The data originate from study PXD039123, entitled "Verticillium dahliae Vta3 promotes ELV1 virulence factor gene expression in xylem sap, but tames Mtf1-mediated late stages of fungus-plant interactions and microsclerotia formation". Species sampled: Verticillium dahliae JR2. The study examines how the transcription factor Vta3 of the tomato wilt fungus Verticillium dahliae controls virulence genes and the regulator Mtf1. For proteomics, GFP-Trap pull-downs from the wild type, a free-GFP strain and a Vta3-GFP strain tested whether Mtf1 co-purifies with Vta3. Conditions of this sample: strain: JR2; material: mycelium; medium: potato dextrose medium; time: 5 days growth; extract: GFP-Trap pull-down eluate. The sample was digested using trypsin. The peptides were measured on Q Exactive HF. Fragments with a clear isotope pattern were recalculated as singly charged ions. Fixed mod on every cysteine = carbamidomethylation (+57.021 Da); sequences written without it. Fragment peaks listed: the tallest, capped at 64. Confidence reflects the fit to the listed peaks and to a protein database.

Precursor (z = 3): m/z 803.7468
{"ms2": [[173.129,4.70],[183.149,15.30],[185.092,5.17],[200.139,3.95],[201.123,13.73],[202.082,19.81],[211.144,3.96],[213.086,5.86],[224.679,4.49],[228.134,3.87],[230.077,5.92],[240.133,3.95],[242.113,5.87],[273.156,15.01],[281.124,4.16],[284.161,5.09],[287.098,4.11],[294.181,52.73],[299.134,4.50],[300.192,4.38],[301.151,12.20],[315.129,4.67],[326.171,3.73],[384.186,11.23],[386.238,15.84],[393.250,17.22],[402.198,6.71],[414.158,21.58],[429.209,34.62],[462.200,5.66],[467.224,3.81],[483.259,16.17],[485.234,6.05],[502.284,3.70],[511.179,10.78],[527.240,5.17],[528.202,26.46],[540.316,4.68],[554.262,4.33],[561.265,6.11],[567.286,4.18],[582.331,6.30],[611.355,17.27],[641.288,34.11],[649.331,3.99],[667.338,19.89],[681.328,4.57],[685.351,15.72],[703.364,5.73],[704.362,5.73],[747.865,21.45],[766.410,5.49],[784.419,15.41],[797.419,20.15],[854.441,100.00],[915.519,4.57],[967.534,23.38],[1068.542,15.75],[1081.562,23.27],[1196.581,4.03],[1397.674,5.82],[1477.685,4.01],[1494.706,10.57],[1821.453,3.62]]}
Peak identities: 294.181 -> y2; 393.250 -> y3; 540.316 -> y4; 611.355 -> y5; 797.419 -> y7; 854.441 -> y8; 967.534 -> y9; 1081.562 -> y10; 1196.581 -> y11; 1397.674 -> y14; 1494.706 -> y15; 747.865 -> y15++; 202.082 -> b3; 301.151 -> b4; 402.198 -> b5; 703.364 -> b8; 915.519 -> b10; 1477.685 -> y15-NH3; 384.186 -> b5-H2O; 485.234 -> b6-H2O; 685.351 -> b8-H2O; 784.419 -> b9-H2O; 273.156 -> a4; 173.129 -> int VT-CO; 183.149 -> int LP-CO; 200.139 -> int NI-CO; 201.123 -> int VT; 211.144 -> int LP; 228.134 -> int NI; 230.077 -> int N[Deamidated]N; 242.113 -> int PGS; 287.098 -> int GN[Deamidated]N; 299.134 -> int PGSG; 300.192 -> int SLV; 315.129 -> int GGEA; 528.202 -> int PGSGN[Deamidated]N
Candidate peptides:
#1 SGGVTTSLVLPGSGN[Deamidated]NIGGEAFVFK (prob. 0.85)
#2 SGGVTTSLVLPGSGNN[Deamidated]IGGEAFVFK (prob. 0.15)
Formula: C107H169N27O36
Precursor mass error: -1.6 ppm
Cleavages seen: 15 of 24
Neutral mass: 2408.219 Da
Stretches of unproven order: S1-G3, T6-L8, V9-L10, G12-G14, G19-E20, F24-K25